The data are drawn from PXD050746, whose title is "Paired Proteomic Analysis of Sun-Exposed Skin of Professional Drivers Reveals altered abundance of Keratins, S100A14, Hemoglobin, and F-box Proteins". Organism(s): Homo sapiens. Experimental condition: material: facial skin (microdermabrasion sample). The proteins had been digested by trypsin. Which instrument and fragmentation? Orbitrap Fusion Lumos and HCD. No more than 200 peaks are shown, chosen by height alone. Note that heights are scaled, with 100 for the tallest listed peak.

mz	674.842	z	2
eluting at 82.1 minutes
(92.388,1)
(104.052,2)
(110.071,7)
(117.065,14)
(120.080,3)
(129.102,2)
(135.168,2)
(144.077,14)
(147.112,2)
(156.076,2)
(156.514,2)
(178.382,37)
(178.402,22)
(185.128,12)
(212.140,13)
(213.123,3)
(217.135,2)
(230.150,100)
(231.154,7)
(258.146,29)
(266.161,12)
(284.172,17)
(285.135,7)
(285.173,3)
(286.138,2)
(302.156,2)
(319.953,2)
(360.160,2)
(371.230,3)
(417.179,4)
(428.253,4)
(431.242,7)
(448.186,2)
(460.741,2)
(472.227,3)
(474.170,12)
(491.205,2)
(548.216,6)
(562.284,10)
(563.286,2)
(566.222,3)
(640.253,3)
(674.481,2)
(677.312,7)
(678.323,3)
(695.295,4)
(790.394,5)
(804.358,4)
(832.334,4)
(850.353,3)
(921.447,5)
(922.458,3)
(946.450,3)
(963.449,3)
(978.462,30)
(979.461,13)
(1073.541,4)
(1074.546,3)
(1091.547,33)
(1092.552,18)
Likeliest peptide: [Carbamidomethyl]-SIIGMIDMFHK
Match confidence: moderate, 65%
Peaks accounted for:
imm. M: 104.052
imm. H: 110.071
a1: 117.065
imm. F: 120.080
y1-H2O: 129.102
y1: 147.112
a2: 230.150
a2 13C: 231.154
b2: 258.146
y2-H2O: 266.161
y2: 284.172
int FH: 285.135
y2 13C: 285.173
int FH 13C: 286.138
int IGM: 302.156
int MID: 360.160
b3: 371.230
int GMID: 417.179
b4: 428.253
y3: 431.242
int MIDM: 491.205
y4: 562.284
y4 13C: 563.286
y5: 677.312
y6: 790.394
y7: 921.447
y7 13C: 922.458
y8: 978.462
y8 13C: 979.461
y9-H2O: 1073.541
y9-H2O 13C: 1074.546
y9: 1091.547
y9 13C: 1092.552